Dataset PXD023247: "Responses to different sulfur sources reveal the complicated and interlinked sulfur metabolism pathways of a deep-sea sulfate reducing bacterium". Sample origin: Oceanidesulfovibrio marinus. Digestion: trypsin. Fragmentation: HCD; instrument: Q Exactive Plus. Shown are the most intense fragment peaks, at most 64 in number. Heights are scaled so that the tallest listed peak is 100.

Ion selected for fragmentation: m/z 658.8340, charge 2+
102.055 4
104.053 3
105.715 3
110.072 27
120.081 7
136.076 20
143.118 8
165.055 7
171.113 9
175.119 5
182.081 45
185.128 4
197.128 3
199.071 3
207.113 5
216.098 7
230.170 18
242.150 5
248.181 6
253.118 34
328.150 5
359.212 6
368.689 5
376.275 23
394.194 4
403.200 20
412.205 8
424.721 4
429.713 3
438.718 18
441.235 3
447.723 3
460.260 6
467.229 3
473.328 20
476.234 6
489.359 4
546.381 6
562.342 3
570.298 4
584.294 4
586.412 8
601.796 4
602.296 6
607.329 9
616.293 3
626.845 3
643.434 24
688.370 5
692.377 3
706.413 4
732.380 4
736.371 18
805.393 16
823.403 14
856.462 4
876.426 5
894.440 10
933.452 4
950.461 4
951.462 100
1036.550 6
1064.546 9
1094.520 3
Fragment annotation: y_1 at 182.081, y_2 at 253.118, b_1 at 359.212, b_2 at 460.260, b_3 at 607.329, b_4 at 736.371, b_5 at 823.403, b_6 at 894.440, b_7 at 951.462, b_8 at 1064.546, b_5-H2O at 805.393, b_6-H2O at 876.426, b_7-H2O at 933.452, a_8 at 1036.550, int(GL-CO) at 143.118, int(GL) at 171.113, int(LA) at 185.128, int(SAG) at 216.098, int(AGL) at 242.150, imm E at 102.055, imm F at 120.081, imm Y at 136.076, cleaved tag at 230.170
Top hit: [+229.1629]-ETFESAGLAY (high, 99%)
Mods: a TMT 6/10/11-plex tag on the N-terminus
Molecular formula: C57[13C]4H90N11[15N]O20
Mass error: +2.7 ppm
Bond coverage: 9 of 9
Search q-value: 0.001
Source protein: Nucleotide sugar dehydrogenase (DQK91_13895, A0A6P1ZHS2)
Organism: Oceanidesulfovibrio marinus
Neutral mass: 1315.653 Da